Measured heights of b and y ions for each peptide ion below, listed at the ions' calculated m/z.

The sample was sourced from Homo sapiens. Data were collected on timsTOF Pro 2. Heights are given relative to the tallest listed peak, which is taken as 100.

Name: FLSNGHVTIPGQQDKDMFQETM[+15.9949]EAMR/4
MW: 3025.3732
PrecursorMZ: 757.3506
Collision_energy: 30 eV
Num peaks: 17
261.16 27 b(2)
327.14 38 y(5)++
377.20 54 y(3)
506.22 45 y(8)++
506.24 46 y(4)
653.27 100 y(5)
754.32 28 y(6)
856.43 35 b(8)
883.36 25 y(7)
888.37 25 y(14)++
952.40 28 y(15)++
980.91 28 y(16)++
1011.42 33 y(8)
1029.44 48 y(17)++
1085.98 21 y(18)++
1136.51 24 y(19)++
1187.56 34 b(21)++

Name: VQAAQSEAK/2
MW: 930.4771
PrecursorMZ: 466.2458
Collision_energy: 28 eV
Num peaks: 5
434.22 23 y(4)
562.28 39 y(5)
633.32 25 y(6)
704.36 100 y(7)
832.42 29 y(8)

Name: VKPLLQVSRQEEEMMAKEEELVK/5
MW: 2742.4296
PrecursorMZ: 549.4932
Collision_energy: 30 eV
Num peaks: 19
228.17 67 b(2)
325.22 74 b(3)
340.23 62 b(6)++
437.75 69 y(7)++
438.31 49 b(4)
473.27 59 y(8)++
488.31 67 y(4)
538.79 86 y(9)++
617.35 67 y(5)
668.83 76 y(11)++
679.45 65 b(6)
746.39 34 y(6)
874.49 40 y(7)
945.53 50 y(8)
983.47 80 y(16)++
1076.57 100 y(9)
1097.03 53 y(18)++
1153.57 93 y(19)++
1207.61 15 y(10)

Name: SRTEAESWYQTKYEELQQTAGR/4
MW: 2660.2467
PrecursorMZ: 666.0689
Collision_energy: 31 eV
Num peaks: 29
303.18 22 y(3)
404.23 44 y(4)
474.23 21 b(4)
516.26 10 y(9)++
532.28 100 y(5)
545.27 45 b(5)
555.75 11 b(9)++
619.78 42 b(10)++
660.34 52 y(6)
670.30 18 b(11)++
674.31 24 b(6)
712.36 33 y(12)++
734.35 19 b(12)++
761.34 56 b(7)
773.43 19 y(7)
776.39 37 y(13)++
815.88 27 b(13)++
857.92 25 y(14)++
880.40 29 b(14)++
902.47 35 y(8)
944.92 35 b(15)++
947.42 33 b(8)
994.48 16 y(16)++
1001.46 52 b(16)++
1031.51 26 y(9)
1110.49 43 b(9)
1194.57 18 y(10)
1238.54 38 b(10)
1339.59 8 b(11)

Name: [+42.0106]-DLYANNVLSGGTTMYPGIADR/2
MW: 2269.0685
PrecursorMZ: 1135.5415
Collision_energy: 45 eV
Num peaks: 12
361.18 53 y(3)
474.27 46 y(4)
531.29 58 y(5)
628.34 90 y(6)
791.40 100 y(7)
922.45 87 y(8)
1023.49 9 y(9)
1181.56 20 y(11)
1238.58 35 y(12)
1325.62 52 y(13)
1438.70 9 y(14)
1537.77 8 y(15)

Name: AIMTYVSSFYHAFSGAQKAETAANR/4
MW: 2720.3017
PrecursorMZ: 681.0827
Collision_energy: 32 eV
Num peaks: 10
431.24 59 y(4)
532.28 9 y(5)
661.33 42 y(6)
732.36 44 y(7)
861.42 79 y(16)++
934.96 50 y(17)++
978.47 77 y(18)++
988.52 47 y(9)
1021.99 84 y(19)++
1071.52 100 y(20)++

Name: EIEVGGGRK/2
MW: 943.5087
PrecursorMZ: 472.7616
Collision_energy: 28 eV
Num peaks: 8
243.13 15 b(2)
360.24 23 y(3)
372.18 31 b(3)
417.26 17 y(4)
474.28 74 y(5)
573.35 46 y(6)
702.39 100 y(7)
815.47 21 y(8)